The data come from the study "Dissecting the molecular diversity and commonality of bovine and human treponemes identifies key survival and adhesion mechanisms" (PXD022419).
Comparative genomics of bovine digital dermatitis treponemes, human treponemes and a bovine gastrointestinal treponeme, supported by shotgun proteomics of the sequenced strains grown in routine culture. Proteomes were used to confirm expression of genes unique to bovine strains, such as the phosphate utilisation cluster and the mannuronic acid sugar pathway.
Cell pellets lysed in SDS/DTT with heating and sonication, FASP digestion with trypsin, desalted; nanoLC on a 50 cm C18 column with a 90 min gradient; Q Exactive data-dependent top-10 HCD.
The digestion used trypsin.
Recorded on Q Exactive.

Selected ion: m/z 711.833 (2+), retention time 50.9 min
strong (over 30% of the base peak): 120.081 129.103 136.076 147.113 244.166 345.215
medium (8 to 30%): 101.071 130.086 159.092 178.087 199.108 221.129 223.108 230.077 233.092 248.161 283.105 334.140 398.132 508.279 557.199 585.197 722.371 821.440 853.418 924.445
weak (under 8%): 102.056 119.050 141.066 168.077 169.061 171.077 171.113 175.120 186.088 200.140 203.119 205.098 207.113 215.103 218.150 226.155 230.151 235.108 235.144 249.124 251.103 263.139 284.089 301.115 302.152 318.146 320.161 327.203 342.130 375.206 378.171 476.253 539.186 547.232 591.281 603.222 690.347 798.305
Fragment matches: 147.113 -> y_1 +K, 244.166 -> y_2 +P, 375.206 -> y_3 +M, 476.253 -> y_4 +T, 591.281 -> y_5 +D, 690.347 -> y_6 +V, 853.418 -> y_7 +Y, 924.445 -> y_8 +A, 251.103 -> b_2 +YS, 129.103 -> y_1-H2O, 130.086 -> y_1-NH3, 226.155 -> y_2-H2O, 233.092 -> b_2-H2O, 334.140 -> b_3-H2O, 223.108 -> a_2, 302.152 -> int(TFA-H2O), 320.161 -> int(TFA), 120.081 -> immonium F, 136.076 -> immonium Y
Peptide candidates:
* YSTFAYVDTMPK (confidence 99%)
Formula: C66H95N13O20S
Intensity explained: 45%
Protein match: Glycosyl hydrolase family 13 catalytic domain-containing protein (HMPREF9195_02128, A0AA87NKE6)
Precursor neutral mass: 1421.651 Da